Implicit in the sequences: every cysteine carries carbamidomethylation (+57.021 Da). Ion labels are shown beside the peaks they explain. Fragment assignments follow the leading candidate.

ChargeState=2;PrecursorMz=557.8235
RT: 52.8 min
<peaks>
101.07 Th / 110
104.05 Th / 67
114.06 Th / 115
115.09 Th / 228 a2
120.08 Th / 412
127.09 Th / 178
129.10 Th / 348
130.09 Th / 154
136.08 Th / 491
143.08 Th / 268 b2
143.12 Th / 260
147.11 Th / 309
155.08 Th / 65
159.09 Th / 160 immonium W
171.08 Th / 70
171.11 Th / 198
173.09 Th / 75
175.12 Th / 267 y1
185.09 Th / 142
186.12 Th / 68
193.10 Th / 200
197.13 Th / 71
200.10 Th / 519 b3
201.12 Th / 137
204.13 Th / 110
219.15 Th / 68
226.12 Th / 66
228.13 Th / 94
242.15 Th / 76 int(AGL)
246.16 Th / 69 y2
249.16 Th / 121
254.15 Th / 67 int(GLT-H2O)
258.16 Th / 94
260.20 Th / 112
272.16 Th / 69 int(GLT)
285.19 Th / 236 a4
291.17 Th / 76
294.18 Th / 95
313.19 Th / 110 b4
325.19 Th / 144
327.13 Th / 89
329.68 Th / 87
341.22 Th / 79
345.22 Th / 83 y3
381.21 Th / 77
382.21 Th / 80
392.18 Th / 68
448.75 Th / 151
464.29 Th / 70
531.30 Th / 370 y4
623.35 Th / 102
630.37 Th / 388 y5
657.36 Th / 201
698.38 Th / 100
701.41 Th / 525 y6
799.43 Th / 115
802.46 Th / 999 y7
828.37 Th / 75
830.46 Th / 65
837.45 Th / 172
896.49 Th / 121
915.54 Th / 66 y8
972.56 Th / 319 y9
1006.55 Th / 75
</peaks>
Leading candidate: AAGLTAVWVAR
Match confidence: 0.99
Not ruled out: nothing close
Calculated monoisotopic mass: 1113.6295 Da
Error: +2.7 ppm
Intensity explained: 44%
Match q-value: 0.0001
Source protein: Coatomer subunit alpha (LOC116294130, A0A6P8HXX5)
Position in protein: 416-426
Precursor neutral mass: 1113.632 Da

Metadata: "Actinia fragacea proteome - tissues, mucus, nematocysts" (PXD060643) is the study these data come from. The sample was taken from Actinia fragacea. Sample details: material: nematocysts; extract: SDT buffer protein extract, trypsin digest. Digestion enzyme: trypsin. The mass spectrometer used for acquisition was Q Exactive HF.